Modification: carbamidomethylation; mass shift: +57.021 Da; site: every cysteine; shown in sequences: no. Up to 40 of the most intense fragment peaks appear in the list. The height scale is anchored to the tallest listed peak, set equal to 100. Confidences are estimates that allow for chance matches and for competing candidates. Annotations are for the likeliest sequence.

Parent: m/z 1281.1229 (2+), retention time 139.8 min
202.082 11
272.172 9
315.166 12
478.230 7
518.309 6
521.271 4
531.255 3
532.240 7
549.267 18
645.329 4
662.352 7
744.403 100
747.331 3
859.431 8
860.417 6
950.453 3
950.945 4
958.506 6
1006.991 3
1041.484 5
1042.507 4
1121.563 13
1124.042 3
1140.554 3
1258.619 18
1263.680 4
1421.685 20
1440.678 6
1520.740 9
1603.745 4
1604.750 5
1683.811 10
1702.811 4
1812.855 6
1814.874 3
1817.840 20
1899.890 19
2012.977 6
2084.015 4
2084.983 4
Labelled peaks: 272.172: y2 +PR | 518.309: y4 +FV | 744.403: y6 +PE | 859.431: y7 +D | 958.506: y8 +V | 1121.563: y9 +Y | 1258.619: y10 +H | 1421.685: y11 +Y | 1520.740: y12 +V | 1683.811: y13 +Y | 1812.855: y14 +E | 1899.890: y15 +S | 950.453: y15^2 | 2012.977: y16 +I | 1006.991: y16^2 | 2084.015: y17 +A | 1042.507: y17^2 | 1124.042: y18^2 +Y | 202.082: b2 +SN | 315.166: b3 +I | 478.230: b4 +Y | 549.267: b5 +A | 662.352: b6 +I | 1041.484: b9 +SEY | 1140.554: b10 +V | 1440.678: b12 +YH | 1603.745: b13 +Y | 1702.811: b14 +V | 1817.840: b15 +D | 531.255: b5-18 | 532.240: b5-17 | 645.329: b6-17 | 860.417: b8-18 | 521.271: a5 | 1604.750: b13 iso1
Suggested sequence: SNIYAISEYVYHYVDPEFVPR - secure, 99%
Molecular formula: C121H169N27O35 | Theoretical neutral mass: 2560.2274 Da | Explained intensity: 95% | Bonds covered: 16 of 20 | Protein: Aconitate hydratase A (aco, O67656) | Residues: 502-522 | Precursor neutral mass: 2560.231 Da

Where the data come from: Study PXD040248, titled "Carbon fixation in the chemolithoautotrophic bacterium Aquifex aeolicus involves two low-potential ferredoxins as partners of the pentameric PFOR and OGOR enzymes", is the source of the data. The origin of the sample is Aquifex aeolicus. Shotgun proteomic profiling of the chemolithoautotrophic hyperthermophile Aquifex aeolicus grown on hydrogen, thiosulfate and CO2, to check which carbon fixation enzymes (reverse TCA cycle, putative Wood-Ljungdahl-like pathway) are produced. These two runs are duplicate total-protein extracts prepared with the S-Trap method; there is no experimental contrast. Conditions of this sample: strain: VF5; material: cells; medium: SME mineral medium with H2/CO2 and thiosulfate; time: late exponential phase; extract: soluble fraction. The digesting enzyme was trypsin. Instrument used: Q Exactive. Fragmentation used: HCD.